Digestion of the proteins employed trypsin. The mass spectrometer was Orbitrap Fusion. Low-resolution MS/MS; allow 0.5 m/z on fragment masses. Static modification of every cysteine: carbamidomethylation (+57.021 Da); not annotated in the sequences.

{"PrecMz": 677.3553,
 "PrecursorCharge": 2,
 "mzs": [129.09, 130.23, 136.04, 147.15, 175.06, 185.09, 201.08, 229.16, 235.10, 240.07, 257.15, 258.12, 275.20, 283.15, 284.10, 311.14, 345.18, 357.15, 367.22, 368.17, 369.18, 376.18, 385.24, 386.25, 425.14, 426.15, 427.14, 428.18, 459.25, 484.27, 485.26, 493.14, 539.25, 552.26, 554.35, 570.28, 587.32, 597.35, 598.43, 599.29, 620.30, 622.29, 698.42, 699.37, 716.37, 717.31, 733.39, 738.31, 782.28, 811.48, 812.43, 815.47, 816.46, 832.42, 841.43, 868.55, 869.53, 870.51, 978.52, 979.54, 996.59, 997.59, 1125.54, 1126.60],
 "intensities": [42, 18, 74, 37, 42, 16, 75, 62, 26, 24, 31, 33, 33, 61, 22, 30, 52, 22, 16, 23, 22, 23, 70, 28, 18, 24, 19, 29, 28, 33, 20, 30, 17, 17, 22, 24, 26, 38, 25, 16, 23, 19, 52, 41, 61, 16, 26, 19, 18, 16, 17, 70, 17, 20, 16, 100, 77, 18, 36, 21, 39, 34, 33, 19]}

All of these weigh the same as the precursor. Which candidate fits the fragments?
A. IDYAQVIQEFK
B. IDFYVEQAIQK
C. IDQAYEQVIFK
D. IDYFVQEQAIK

IDFYVEQAIQK, choice B. Per candidate, the matched b and y ions number 3 for A, 11 for B, 6 for C and 7 for D.

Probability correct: 99%
Interpreted peaks: 129.09 -> y1-H2O | 136.04 -> imm(Y) | 147.15 -> y1 | 201.08 -> a2 | 229.16 -> b2 | 257.15 -> y2-H2O | 275.20 -> y2 | 376.18 -> b3 | 459.25 -> y4 | 539.25 -> b4 | 587.32 -> y5 | 620.30 -> b5-H2O | 716.37 -> y6 | 717.31 -> y6 iso1 | 815.47 -> y7 | 816.46 -> y7 iso1 | 978.52 -> y8 | 979.54 -> y8 iso1 | 1125.54 -> y9 | 1126.60 -> y9 iso1